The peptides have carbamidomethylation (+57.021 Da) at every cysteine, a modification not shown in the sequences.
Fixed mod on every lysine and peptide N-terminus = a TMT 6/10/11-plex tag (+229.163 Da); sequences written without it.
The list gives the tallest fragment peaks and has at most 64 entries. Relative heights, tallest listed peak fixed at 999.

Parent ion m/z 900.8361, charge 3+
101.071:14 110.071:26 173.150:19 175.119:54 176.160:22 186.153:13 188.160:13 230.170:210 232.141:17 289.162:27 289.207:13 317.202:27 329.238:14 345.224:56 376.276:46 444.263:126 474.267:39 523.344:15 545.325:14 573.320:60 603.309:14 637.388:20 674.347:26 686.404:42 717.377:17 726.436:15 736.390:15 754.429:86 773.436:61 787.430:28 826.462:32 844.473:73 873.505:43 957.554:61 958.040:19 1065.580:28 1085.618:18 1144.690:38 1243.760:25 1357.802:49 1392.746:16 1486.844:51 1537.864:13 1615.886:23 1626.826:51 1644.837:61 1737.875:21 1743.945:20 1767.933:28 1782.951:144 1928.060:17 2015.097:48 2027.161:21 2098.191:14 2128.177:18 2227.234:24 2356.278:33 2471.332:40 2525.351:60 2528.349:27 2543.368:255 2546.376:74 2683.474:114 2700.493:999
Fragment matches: imm Q 101.071, y1 175.119, whole tag 230.170, y2 232.141, a1 289.207, b1 317.202, y3 345.224, y4 474.267, a3 545.325, b3 573.320, y5 603.309, y6 674.347, b4 686.404, b5 773.436, y7 787.430, b6-H2O 826.462, b6 844.473, b7 957.554, b8 1085.618, y8 1144.690, y9 1243.760, y10 1357.802, y11 1486.844, y12 1615.886, y13 1743.945, y15 1928.060, y16 2015.097, b14 2027.161, b15 2098.191, y17 2128.177, b16 2227.234, b17 2356.278, parent 2700.493
Peptide: SQQLSALQEENVKLAEELGR (very high)
Chemical formula: C110[13C]8H200N30[15N]2O39
Monoisotopic mass: 2699.4860 Da
Share of listed intensity explained: 60%
Bond coverage: 18 of 19
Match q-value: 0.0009
Protein: CAP-Gly domain-containing linker protein 1 (CLIP1, P30622)
Location: 1169-1188
Species: Homo sapiens

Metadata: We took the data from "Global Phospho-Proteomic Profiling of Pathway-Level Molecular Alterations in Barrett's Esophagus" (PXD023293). Organism: Homo sapiens. Experimental condition: material: esophageal biopsy; multiplexed: Barrett's esophagus, paired adjacent normal and non-Barrett's control biopsies. The proteins were cleaved with trypsin. Acquired on Q Exactive HF-X. These are deconvoluted peaks, so an ion of higher charge, the precursor included, can appear at its 1+ m/z.